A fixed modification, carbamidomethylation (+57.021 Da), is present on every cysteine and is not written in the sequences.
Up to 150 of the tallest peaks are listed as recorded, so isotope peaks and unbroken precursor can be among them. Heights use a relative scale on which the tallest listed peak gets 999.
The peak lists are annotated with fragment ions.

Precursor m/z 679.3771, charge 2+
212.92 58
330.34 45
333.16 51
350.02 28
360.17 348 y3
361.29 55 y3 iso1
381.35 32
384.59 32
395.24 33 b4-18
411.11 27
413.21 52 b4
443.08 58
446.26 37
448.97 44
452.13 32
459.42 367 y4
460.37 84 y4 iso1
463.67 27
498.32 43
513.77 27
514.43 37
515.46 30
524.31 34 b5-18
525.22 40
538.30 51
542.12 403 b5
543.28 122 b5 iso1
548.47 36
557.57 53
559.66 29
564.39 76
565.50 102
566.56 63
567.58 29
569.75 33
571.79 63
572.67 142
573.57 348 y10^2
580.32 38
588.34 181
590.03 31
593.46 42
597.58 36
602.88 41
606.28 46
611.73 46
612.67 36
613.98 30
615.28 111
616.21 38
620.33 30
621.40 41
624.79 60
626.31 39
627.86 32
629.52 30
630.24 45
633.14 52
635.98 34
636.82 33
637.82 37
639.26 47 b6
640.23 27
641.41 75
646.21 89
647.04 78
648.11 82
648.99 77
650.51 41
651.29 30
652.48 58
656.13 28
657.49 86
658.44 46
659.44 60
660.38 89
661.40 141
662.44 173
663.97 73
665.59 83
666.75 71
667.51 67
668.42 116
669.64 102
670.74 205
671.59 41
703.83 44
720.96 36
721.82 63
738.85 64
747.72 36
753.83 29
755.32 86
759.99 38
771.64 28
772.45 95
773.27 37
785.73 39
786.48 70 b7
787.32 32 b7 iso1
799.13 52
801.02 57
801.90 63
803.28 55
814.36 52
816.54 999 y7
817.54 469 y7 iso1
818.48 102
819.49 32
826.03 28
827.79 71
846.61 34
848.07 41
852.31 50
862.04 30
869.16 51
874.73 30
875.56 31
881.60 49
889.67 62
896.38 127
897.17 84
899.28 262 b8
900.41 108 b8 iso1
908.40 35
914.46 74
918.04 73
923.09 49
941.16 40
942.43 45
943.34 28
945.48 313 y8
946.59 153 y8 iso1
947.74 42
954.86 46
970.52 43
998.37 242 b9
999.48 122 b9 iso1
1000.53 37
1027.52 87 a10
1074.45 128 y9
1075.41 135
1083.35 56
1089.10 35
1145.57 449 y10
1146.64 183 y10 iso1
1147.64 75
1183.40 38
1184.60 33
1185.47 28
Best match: LVAEEPFIVGQR
Reliability: 0.99
Runners-up: none
Mods: none | Chemical formula: C62H100N16O18 | Monoisotopic mass: 1356.7402 Da | Source protein: V-type proton ATPase catalytic subunit A (LEL_07481, A0A168FQH2) | Position in protein: 217-228 | Precursor neutral mass: 1356.740 Da | Residues the ladder does not order: L1-V2, G10-R12

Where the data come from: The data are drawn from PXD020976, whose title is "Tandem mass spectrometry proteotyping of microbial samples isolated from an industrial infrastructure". The peptides come from proteins digested with trypsin. Measurements were performed with LTQ Orbitrap as the instrument. MS2 resolution: low (0.5 m/z tolerance).